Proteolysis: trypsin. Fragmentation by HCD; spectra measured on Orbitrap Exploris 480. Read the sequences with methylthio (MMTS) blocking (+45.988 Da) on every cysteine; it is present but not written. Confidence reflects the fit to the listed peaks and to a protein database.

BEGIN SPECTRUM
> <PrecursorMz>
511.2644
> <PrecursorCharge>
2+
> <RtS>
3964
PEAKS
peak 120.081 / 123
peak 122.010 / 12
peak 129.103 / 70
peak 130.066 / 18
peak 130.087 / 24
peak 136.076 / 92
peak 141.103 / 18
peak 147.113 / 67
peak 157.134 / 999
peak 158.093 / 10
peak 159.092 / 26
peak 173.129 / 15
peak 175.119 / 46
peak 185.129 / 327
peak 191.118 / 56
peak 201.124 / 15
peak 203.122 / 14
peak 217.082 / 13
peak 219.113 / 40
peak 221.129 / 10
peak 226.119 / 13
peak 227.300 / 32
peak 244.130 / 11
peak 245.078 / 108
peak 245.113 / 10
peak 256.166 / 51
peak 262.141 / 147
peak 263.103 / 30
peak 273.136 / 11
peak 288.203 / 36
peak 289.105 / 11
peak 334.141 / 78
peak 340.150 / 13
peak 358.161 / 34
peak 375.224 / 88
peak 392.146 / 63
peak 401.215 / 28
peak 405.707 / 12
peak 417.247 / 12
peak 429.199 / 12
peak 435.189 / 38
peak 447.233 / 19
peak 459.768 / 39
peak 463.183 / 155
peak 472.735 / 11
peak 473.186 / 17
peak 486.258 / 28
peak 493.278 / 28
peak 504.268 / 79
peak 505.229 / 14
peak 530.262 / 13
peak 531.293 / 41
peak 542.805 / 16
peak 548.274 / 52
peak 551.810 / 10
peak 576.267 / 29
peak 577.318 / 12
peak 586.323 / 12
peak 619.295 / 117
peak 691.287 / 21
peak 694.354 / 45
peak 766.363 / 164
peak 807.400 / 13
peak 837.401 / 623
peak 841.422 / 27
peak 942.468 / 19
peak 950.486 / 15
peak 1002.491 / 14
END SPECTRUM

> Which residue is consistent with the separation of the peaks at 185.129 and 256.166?
With a residue mass of 71.037, alanine (A) matches the gap of 71.037.

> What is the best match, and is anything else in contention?
  AIAFDEIDK, 0.99

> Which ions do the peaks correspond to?
ion	m/z
F immonium	120.081
y1-H2O	129.103
y1-NH3	130.087
y1	147.113
a2	157.134
b2	185.129
int. AF-CO	191.118
int. DE-CO	217.082
int. AF	219.113
y2-H2O	244.130
int. DE	245.078
y2-NH3	245.113
b3	256.166
y2	262.141
int. FD	263.103
int. AFD	334.141
int. DEI-H2O	340.150
int. DEI	358.161
y3	375.224
int. FDE	392.146
int. AFDE	463.183
int. DEID	473.186
y4-H2O	486.258
y4	504.268
int. FDEI	505.229
y5	619.295
y6	766.363
y7	837.401
y8	950.486

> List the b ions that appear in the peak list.
b2 and b3.

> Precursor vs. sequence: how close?
m/z calculated: 511.2637. Resulting error: +1.4 ppm.

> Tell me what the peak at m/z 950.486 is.
Identity of m/z 950.486: y8 - the last 8 residues (IAFDEIDK), charge 1+.

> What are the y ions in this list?
y1, y2, y3, y4, y5, y6, y7 and y8.